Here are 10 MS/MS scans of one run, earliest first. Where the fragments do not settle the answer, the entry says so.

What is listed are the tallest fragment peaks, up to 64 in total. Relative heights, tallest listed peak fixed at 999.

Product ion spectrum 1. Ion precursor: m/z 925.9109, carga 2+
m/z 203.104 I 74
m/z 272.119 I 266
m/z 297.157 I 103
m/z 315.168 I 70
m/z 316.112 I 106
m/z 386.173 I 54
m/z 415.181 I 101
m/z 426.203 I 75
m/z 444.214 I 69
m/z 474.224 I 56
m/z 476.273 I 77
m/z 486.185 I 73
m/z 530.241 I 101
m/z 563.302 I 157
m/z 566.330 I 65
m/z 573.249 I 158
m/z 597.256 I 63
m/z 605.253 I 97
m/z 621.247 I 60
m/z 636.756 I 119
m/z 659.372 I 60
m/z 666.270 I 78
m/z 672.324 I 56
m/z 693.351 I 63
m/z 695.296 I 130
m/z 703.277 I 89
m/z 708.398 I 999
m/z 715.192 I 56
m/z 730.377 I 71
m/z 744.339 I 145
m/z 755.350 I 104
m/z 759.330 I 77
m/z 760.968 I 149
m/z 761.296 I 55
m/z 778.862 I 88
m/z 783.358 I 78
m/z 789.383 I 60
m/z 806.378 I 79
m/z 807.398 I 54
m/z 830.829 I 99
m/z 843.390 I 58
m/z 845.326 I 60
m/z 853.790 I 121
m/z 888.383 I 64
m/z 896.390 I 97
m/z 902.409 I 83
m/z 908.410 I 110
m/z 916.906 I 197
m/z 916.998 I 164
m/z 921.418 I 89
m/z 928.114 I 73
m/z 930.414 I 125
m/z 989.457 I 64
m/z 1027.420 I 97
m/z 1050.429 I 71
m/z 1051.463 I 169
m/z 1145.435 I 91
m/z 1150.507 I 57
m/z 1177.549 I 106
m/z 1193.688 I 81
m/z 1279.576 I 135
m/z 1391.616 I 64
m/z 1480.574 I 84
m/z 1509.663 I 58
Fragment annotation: prec-H2O^2+ 916.91 | b(6) 573.25 | y(5) 563.30 | y(13)-H2O^2+ 695.30 | b(9) 930.41 | b(10)-H2O 1027.42 | y(9) 921.42 | a(9) 902.41 | y(8) 806.38 | b(8)-H2O 783.36 | y(4) 476.27 | b(5)-H2O 426.20 | b(5) 444.21
Likeliest peptide: EAAATEEVEDGGESTEVK
Estimated confidence: high
Close rivals: none close
Molecular formula: C74H119N19O36
Protein: YtxH domain-containing protein (Cthe_0076, A3DBI8)
Measured neutral mass: 1849.807 Da

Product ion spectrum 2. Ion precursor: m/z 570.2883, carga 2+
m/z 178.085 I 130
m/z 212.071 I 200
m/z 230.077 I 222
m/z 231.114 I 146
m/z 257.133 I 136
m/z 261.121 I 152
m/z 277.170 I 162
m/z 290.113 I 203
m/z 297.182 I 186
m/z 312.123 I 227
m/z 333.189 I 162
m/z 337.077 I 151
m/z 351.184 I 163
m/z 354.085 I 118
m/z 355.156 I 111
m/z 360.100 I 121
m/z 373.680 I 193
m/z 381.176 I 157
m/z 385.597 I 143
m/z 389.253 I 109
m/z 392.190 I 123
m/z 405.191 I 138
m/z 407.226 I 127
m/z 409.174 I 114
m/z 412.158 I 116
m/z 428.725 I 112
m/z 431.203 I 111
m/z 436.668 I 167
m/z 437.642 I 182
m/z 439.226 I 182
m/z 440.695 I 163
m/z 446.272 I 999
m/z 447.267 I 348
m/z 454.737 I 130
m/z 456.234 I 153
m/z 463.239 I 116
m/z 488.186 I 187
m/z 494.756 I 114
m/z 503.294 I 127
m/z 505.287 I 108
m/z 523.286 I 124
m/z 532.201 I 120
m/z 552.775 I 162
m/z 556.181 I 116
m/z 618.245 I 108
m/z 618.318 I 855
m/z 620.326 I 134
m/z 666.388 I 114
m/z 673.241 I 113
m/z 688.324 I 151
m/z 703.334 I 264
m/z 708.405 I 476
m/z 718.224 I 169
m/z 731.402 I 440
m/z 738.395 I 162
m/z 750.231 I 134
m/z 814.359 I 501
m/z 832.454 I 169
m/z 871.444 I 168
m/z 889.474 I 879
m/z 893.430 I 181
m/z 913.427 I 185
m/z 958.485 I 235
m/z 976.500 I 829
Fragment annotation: y(8) 889.47 | y(5) 618.32 | y(9) 976.50 | y(6) 731.40 | y(9)-H2O 958.49 | b(3)-H2O 290.11 | y(7) 832.45 | a(4) 381.18 | y(4) 503.29 | b(4) 409.17 | y(3) 389.25
Likeliest peptide: YSGTIDNITR
Estimated confidence: very high
Close rivals: none close
Molecular formula: C48H78N14O18
Protein: Uncharacterized protein (Cthe_1372, A3DF75)
Measured neutral mass: 1138.562 Da

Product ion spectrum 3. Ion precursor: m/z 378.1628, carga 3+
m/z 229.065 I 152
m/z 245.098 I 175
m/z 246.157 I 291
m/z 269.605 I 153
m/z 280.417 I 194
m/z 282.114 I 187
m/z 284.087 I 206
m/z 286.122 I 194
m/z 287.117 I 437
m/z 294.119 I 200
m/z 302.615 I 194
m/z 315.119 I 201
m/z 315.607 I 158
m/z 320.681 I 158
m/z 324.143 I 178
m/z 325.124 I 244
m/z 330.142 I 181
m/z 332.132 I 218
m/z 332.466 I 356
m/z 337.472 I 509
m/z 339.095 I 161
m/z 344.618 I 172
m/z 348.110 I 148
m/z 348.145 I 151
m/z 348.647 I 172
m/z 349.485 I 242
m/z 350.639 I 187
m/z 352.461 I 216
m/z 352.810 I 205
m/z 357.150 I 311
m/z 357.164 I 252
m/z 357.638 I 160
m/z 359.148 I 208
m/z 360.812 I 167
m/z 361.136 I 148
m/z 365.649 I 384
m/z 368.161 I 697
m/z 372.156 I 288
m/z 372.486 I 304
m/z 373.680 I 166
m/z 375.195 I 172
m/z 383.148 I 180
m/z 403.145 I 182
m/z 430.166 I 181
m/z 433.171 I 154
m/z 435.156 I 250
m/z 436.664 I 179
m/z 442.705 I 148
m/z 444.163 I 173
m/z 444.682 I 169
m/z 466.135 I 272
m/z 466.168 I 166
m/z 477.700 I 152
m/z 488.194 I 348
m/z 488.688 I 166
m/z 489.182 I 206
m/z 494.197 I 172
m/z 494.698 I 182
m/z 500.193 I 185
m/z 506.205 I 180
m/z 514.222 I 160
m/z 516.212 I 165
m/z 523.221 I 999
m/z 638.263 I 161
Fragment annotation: no ion series assigned
Likeliest peptide: no confident match
Measured neutral mass: 1131.467 Da

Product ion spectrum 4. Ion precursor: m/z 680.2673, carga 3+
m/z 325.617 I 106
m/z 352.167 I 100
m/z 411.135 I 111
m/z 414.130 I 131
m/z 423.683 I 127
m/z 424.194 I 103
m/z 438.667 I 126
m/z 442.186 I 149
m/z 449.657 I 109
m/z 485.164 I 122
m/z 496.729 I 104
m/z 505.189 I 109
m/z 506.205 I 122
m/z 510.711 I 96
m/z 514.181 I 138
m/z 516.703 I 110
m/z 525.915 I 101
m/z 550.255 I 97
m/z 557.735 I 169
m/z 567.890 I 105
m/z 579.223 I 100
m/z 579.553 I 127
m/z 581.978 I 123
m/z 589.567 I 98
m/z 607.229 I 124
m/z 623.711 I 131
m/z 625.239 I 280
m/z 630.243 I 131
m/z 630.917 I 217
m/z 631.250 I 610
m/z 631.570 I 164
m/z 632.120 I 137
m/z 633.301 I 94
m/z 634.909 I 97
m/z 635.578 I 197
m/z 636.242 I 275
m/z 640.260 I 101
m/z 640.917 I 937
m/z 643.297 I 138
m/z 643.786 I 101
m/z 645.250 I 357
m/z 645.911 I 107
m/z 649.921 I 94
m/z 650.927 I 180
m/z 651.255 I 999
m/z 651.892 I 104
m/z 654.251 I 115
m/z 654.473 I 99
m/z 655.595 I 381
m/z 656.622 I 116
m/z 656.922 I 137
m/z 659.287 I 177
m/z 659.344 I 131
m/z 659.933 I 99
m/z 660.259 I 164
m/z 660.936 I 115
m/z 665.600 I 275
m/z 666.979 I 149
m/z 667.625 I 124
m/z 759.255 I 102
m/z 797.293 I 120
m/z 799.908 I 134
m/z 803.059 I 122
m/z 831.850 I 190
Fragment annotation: no ion series assigned
Likeliest peptide: no peptide assigned
Measured neutral mass: 2037.780 Da

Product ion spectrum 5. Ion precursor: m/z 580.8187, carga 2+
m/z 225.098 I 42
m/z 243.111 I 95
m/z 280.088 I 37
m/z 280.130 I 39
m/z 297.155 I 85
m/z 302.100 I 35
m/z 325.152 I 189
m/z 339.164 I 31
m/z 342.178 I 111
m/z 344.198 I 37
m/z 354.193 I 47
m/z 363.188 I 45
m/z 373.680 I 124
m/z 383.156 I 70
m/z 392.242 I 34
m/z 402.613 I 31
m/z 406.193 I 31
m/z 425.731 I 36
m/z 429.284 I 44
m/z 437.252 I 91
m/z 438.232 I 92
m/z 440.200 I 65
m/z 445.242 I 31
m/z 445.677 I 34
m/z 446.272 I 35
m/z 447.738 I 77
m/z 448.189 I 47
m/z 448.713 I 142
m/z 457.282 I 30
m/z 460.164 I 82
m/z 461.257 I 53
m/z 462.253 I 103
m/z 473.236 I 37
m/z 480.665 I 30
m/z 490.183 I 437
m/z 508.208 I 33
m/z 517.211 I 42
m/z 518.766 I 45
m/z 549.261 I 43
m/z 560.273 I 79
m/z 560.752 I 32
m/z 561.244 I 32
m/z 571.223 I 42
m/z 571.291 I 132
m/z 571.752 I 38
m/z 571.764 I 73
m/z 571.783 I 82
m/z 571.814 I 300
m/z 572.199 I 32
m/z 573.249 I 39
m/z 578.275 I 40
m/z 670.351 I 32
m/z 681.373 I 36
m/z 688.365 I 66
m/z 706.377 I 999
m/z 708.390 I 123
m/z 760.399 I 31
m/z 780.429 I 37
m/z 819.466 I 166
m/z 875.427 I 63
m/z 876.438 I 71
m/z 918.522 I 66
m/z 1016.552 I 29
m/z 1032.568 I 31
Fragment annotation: y(6) 706.38 | prec-H2O^2+ 571.81 | b(3)-NH3 325.15 | y(7) 819.47 | b(3) 342.18 | y(4) 462.25 | b(2) 243.11 | b(4)-NH3 438.23 | b(4)-H2O 437.25 | internal PFVES 560.27 | y(8) 918.52 | y(6)-H2O 688.37 | y(3) 363.19 | b(2)-H2O 225.10 | internal PFV 344.20 | internal PFVE 473.24 | b(7)-H2O 780.43 | b(6)-H2O 681.37 | y(9) 1032.57 | internal VIPF 457.28
Likeliest peptide: QNVIPFVESK
Estimated confidence: very high
Close rivals: none close
Molecular formula: C53H85N13O16
Protein: Beta-xylanase (Cthe_0912, A3DDW7)
Measured neutral mass: 1159.623 Da

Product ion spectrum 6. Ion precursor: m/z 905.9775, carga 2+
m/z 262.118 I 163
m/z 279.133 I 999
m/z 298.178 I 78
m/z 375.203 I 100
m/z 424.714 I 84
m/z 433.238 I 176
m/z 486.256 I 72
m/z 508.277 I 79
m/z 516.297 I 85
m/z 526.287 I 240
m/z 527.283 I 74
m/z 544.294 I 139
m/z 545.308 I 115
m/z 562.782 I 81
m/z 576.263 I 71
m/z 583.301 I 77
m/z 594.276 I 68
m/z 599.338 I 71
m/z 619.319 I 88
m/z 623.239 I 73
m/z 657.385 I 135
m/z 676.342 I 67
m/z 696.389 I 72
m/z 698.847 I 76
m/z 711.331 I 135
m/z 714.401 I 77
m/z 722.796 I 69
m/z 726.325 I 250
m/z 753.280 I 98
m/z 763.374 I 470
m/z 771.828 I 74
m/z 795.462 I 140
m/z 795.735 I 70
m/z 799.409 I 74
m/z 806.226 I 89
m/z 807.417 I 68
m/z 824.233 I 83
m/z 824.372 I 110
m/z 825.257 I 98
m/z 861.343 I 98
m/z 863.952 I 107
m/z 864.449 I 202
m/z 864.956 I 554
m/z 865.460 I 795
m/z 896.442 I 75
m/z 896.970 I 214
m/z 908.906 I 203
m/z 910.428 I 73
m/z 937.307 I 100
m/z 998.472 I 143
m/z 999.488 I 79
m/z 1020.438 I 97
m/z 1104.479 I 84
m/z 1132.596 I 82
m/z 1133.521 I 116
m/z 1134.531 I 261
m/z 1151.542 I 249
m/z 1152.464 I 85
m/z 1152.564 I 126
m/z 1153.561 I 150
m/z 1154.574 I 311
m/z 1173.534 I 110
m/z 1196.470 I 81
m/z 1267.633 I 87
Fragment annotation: y(11) 1154.57 | b(5)-H2O 526.29 | prec-H2O^2+ 896.97 | y(9) 998.47 | b(8)-H2O 795.46 | b(5) 544.29 | b(6) 657.39 | y(6) 711.33 | y(12) 1267.63 | a(5) 516.30 | b(3)-H2O 298.18 | b(7) 714.40 | y(13)^2+ 698.85 | b(7)-H2O 696.39
Likeliest peptide: TLTVELGVSSLNEGTYK
Estimated confidence: high
Close rivals: none close
Molecular formula: C79H131N19O29
Protein: Ig domain protein (Cthe_2348, A3DHX1)
Measured neutral mass: 1809.940 Da

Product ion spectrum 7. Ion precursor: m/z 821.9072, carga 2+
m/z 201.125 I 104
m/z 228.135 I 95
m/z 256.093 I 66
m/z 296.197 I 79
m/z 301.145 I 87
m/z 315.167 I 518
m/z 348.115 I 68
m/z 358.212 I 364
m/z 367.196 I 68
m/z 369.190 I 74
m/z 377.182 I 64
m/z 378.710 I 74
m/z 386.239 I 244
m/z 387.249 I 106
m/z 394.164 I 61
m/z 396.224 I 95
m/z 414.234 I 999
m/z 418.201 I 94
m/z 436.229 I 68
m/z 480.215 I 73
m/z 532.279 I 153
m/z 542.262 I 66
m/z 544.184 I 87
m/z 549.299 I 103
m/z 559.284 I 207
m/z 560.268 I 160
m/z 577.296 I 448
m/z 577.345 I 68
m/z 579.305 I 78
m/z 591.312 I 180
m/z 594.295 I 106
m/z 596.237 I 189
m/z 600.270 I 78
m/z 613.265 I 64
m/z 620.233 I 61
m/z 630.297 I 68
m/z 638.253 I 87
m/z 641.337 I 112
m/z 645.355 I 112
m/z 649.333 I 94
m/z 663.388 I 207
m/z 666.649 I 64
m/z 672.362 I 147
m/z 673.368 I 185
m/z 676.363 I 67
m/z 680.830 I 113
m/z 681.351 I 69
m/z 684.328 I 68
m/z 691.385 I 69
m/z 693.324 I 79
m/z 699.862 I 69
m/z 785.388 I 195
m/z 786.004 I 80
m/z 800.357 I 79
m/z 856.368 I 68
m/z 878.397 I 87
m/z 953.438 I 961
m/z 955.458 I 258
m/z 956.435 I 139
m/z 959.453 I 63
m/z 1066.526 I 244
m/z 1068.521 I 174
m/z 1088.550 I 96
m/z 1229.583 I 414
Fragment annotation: b(4) 414.23 | y(8) 953.44 | b(3) 315.17 | b(5) 577.30 | y(10) 1229.58 | y(3) 358.21 | a(4) 386.24 | y(9) 1066.53 | b(5)-H2O 559.28 | internal PYGYD 596.24 | b(6)-NH3 673.37 | b(5)-NH3 560.27 | b(6)-H2O 672.36 | b(2) 201.13 | b(4)-H2O 396.22 | internal LN 228.14 | y(6) 693.32 | y(7) 856.37 | internal NVY 377.18
Likeliest peptide: SLNVYLPYGYDPNK
Estimated confidence: very high
Close rivals: none close
Molecular formula: C77H111N17O23
Protein: Beta-xylanase (Cthe_0912, A3DDW7)
Measured neutral mass: 1641.800 Da

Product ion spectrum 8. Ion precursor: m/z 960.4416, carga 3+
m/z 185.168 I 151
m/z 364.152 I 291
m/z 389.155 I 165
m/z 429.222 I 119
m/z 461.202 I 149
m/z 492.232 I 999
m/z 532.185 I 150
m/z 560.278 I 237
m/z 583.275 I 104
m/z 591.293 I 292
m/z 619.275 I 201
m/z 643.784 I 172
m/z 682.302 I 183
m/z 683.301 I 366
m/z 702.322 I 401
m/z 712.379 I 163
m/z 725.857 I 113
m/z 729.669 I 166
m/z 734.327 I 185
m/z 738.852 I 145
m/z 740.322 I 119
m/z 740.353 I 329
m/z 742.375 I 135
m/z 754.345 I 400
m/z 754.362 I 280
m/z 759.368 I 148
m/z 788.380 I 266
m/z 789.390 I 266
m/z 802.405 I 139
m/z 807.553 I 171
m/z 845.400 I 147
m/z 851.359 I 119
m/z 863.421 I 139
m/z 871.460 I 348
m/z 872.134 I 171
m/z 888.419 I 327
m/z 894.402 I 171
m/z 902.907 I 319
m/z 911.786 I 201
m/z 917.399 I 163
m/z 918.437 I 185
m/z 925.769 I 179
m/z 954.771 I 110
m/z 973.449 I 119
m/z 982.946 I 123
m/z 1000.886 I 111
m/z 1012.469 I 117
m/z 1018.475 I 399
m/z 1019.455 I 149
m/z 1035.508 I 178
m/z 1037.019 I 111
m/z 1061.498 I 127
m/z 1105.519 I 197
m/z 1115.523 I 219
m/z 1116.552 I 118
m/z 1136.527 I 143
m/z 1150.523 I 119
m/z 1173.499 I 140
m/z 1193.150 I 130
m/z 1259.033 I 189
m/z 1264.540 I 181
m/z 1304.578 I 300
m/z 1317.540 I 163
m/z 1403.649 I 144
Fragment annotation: y(4) 492.23 | y(12)^2+ 702.32 | y(8) 1018.48 | y(11) 1304.58 | y(5) 591.29 | b(3) 364.15 | y(6) 754.36 | b(5) 560.28 | b(12) 1264.54 | y(11)-H2O^2+ 643.78 | b(4) 461.20 | y(12) 1403.65 | y(10)-NH3 1173.50 | prec-NH3^3+ 954.77
Likeliest peptide: FSEPVQSSSDAEVLVNDGTYYVSEEK
Estimated confidence: high
Close rivals: none close
Molecular formula: C125H187N29O49
Protein: Ig domain protein (Cthe_2348, A3DHX1)
Measured neutral mass: 2878.303 Da

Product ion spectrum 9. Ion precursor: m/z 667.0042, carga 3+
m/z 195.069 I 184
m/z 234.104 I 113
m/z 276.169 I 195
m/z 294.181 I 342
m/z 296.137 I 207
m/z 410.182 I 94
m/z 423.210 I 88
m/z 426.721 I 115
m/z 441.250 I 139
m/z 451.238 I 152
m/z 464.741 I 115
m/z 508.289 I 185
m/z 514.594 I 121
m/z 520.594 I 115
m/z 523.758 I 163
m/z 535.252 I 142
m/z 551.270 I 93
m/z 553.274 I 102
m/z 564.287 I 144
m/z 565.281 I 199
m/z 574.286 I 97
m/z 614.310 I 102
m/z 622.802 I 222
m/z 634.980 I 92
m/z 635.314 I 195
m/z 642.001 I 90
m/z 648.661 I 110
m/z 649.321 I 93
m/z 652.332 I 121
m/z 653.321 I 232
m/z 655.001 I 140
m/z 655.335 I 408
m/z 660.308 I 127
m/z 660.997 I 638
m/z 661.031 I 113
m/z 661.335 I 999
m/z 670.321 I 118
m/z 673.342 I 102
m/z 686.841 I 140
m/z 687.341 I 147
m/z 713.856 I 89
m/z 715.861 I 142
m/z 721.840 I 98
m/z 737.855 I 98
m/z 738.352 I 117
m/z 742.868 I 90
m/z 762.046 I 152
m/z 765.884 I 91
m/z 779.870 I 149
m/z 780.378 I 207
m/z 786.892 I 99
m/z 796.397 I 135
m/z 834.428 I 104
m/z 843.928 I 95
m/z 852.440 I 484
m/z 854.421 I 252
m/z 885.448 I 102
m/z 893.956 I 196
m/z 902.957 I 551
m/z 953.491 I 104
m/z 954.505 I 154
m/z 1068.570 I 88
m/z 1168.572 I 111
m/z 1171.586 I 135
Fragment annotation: prec-NH3^3+ 661.34 | prec-H2O^3+ 661.00 | y(14)^2+ 902.96 | y(6) 852.44 | y(2) 294.18 | y(10)^2+ 653.32 | b(11)^2+ 622.80 | b(3) 296.14 | b(13)^2+ 13C 780.38 | b(10)-H2O^2+ 565.28 | y(14)-H2O^2+ 893.96 | y(2)-H2O 276.17 | b(5) 508.29 | b(9)^2+ 523.76 | b(13)^2+ 779.87 | b(12)^2+ 13C 687.34 | b(12)^2+ 686.84 | y(3) 441.25 | y(5)-NH3 738.35 | y(6)^2+ 426.72 | y(9) 1168.57 | y(7) 953.49 | b(11)-NH3^2+ 614.31 | y(12)-H2O^2+ 786.89 | y(11)-NH3^2+ 737.86 | b(10)^2+ 574.29 | y(13)-NH3^2+ 843.93 | internal VWH 423.21
Likeliest peptide: GHTLVWHSQTPQWFFK
Estimated confidence: very high
Close rivals: none close
Molecular formula: C97H131N25O22
Protein: Beta-xylanase (Cthe_0912, A3DDW7)
Measured neutral mass: 1997.991 Da

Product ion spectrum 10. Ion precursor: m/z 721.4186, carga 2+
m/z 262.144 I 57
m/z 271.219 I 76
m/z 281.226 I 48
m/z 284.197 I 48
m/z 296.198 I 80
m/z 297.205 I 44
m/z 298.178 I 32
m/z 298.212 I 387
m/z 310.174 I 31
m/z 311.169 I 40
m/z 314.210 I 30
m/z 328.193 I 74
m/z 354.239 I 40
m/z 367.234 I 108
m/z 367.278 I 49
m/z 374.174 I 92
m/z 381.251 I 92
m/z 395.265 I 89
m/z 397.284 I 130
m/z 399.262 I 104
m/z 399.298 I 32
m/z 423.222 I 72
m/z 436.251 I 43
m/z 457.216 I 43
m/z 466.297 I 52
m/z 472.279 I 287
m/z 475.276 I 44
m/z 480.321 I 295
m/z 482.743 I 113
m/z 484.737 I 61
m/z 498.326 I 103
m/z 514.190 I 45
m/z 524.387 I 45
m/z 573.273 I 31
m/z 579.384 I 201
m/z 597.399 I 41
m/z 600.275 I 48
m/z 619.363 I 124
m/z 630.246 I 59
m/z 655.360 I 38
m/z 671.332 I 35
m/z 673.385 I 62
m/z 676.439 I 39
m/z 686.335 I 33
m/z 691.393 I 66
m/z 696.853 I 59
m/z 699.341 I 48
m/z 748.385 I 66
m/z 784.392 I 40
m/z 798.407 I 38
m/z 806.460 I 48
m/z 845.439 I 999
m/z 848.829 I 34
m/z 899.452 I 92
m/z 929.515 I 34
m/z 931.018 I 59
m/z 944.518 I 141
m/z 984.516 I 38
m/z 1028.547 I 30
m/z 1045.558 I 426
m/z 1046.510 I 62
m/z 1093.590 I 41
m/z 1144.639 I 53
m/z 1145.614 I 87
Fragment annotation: y(7) 845.44 | y(9) 1045.56 | b(3) 298.21 | b(5)-H2O 480.32 | y(4) 472.28 | b(6)-H2O 579.38 | y(8) 944.52 | b(4) 397.28 | b(5) 498.33 | internal PEF 374.17 | internal LVT-H2O 296.20 | y(7)^2+ 423.22 | y(6) 748.39 | y(10) 1144.64 | internal PEFPEV 699.34 | b(6) 597.40 | b(7)-H2O 676.44 | internal TVP 298.18 | internal LVT 314.21 | y(9)-NH3 1028.55
Likeliest peptide: ALLVTVPEFPEVK
Estimated confidence: very high
Close rivals: none close
Molecular formula: C69H112N14O19
Protein: Iron-containing alcohol dehydrogenase (Cthe_0394, A3DCF3)
Measured neutral mass: 1440.823 Da

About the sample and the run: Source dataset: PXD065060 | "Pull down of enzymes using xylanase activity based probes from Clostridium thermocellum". The material is from Acetivibrio thermocellus DSM 2360. Recorded for this sample: strain: DSM 2360; material: secretome; medium: MTC medium with cellobiose. The peptides result from digestion with trypsin. Acquisition instrument: timsTOF HT.